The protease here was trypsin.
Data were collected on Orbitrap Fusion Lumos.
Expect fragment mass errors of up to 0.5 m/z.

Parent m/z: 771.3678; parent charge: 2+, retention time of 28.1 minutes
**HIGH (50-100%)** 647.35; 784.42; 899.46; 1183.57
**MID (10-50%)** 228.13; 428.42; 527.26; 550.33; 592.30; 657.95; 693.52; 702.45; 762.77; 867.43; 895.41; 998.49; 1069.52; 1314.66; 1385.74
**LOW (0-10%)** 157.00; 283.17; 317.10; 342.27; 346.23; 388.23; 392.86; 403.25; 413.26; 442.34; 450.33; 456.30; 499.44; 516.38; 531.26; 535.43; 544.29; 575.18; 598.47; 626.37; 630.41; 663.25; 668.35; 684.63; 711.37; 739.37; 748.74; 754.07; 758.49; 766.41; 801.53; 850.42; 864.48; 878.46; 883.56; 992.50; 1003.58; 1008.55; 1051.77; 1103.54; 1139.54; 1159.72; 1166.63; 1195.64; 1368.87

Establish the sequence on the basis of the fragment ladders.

Neutral precursor mass: 1540.721 Da, from m/z 771.3678 at charge 2+.

y ladder, read from the C-terminal end, beginning with water plus a proton (19.018):
y? 346.23: +327.21 = residues not identified by this step
y? 403.25: +57.02 = G
y? 550.33: +147.08 = F
y? 647.35: +97.02 = P
y? 784.42: +137.07 = H
y? 899.46: +115.04 = D
y? 998.49: +99.03 = V
y? 1069.52: +71.03 = A
y? 1183.57: +114.05 = N
y? 1314.66: +131.09 = M
y? 1385.74: +71.08 = A
From the final y ion to the full peptide (MH+): 155.99 = a gap, perhaps R, or G + V

Series: b; read from: N-terminus; start: a proton (1.007):
b? 228.13: +227.12 = a gap, perhaps A + R, or K/Q + V, or L/I + N
b? 544.29: +316.16 = a gap, perhaps C(+57.02) + R
b? 758.49: +214.20 = a gap, perhaps D + V, or L/I + T
b? 895.41: +136.92 = H
b? 992.50: +97.09 = P
b? 1139.54: +147.04 = F

Together the steps give {155.99}AMNAVDHPFG{327.21}, with each open stretch written as its mass.

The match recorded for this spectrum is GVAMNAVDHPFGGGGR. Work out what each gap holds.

The gap of 155.99 is GV, calculated 156.090.
The gap of 327.21 is GGGR, calculated 327.166.
Whole peptide: calculated 1540.720 Da, measured 1540.721.

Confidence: confident
Peak annotations:
228.13 → b3
346.23 → y4
392.86 → y8(2+)
403.25 → y5
450.33 → y9(2+)
456.30 → b5-NH3
516.38 → a6
527.26 → b6-NH3
535.43 → y11(2+)
544.29 → b6
550.33 → y6
592.30 → y12(2+)
626.37 → b7-NH3
630.41 → y7-NH3
647.35 → y7
657.95 → y13(2+)
684.63 → b15(2+) or y14-H2O(2+)
693.52 → y14(2+)
758.49 → b8
766.41 → y8-H2O
784.42 → y8
867.43 → a9
878.46 → b9-NH3
895.41 → b9
899.46 → y9
992.50 → b10
998.49 → y10
1069.52 → y11
1139.54 → b11
1166.63 → y12-NH3
1183.57 → y12
1314.66 → y13
1385.74 → y14